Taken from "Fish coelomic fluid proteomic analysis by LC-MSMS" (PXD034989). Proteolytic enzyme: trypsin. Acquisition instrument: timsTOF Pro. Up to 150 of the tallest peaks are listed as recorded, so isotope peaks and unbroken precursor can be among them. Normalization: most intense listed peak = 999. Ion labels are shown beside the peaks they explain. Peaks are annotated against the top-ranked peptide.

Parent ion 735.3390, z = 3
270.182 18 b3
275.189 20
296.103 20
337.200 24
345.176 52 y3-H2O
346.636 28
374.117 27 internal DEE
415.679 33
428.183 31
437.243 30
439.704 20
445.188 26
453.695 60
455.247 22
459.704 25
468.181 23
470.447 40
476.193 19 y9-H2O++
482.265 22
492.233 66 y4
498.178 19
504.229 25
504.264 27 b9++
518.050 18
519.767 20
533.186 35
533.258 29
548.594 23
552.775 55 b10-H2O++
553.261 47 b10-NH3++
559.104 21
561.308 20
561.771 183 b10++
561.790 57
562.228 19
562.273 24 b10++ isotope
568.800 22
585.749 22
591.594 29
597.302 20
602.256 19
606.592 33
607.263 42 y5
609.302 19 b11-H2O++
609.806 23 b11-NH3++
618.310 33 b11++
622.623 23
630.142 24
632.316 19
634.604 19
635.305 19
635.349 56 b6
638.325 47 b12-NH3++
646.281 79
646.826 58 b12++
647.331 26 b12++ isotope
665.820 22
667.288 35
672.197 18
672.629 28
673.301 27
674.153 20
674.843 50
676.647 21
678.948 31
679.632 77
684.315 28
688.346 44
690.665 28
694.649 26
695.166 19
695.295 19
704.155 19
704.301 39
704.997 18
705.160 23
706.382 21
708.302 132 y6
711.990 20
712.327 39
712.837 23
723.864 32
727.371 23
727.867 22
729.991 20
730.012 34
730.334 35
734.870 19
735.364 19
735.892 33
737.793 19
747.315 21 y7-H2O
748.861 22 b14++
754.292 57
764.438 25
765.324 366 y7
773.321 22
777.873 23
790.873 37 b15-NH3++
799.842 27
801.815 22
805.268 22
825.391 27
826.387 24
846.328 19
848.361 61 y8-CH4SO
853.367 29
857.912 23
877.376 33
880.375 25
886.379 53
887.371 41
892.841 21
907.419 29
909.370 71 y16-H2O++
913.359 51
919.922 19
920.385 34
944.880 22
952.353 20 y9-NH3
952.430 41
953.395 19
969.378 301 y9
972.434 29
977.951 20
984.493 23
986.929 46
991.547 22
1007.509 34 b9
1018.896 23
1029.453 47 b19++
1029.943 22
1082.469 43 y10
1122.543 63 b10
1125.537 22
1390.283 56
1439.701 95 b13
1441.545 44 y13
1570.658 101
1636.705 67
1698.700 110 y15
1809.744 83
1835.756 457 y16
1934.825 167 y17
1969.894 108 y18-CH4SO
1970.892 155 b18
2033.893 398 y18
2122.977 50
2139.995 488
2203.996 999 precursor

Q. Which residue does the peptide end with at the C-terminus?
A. K = lysine.

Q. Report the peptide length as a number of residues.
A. Its length is 20 residues.

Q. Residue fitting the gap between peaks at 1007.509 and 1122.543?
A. The gap equals 115.034 and corresponds to aspartate (D), which has a residue mass of 115.027.

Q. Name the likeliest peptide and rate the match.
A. AVVVHEKEDDLGM[Oxidation]GTDEESK
Reliability: 99%

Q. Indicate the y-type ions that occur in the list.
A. y4, y5, y6, y7, y9, y10, y13, y15, y16, y17 and y18.